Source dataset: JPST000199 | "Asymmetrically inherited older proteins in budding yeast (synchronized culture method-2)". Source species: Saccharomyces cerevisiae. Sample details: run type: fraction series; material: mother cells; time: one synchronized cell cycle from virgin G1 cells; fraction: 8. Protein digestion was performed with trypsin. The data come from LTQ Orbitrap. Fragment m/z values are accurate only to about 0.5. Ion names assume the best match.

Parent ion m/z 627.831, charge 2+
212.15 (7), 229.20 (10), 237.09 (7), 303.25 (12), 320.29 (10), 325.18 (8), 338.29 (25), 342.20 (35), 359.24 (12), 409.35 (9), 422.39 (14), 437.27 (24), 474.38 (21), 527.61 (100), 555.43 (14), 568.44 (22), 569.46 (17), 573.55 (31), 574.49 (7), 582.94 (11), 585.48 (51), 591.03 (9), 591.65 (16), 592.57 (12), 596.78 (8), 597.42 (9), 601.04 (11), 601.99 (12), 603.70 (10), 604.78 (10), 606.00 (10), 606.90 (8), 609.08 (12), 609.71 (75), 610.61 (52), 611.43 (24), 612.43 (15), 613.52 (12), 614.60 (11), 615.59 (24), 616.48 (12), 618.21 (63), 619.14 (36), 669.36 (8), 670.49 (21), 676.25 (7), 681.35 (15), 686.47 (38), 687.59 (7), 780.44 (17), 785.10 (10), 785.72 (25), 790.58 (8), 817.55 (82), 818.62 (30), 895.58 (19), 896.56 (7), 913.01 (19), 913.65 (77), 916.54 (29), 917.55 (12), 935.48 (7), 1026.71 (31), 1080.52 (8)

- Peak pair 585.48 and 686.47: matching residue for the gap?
  The interval measures 100.99 and matches threonine (T), residue mass 101.05.

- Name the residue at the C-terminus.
  Residue: arginine (R).

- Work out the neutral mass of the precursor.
  1253.647 Da, the result of (m/z minus 1.00728) times 2.

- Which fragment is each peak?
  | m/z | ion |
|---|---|
| 422.39 | y3 |
| 569.46 | y4 |
| 670.49 | y5 |
| 913.65 | y7 |
| 1026.71 | y8 |
| 229.20 | b2 |
| 342.20 | b3 |
| 585.48 | b5 |
| 686.47 | b6 |
| 895.58 | y7-H2O |
| 212.15 | b2-NH3 |
| 568.44 | b5-NH3 |
| 669.36 | b6-NH3 |
| 687.59 | b6 13C |

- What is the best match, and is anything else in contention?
  #1 NNIQDTFLQR[Label:13C(6)]: secure, 99%

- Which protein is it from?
  Outer spore wall protein 7 (OSW7, P43611), residues 475 to 484.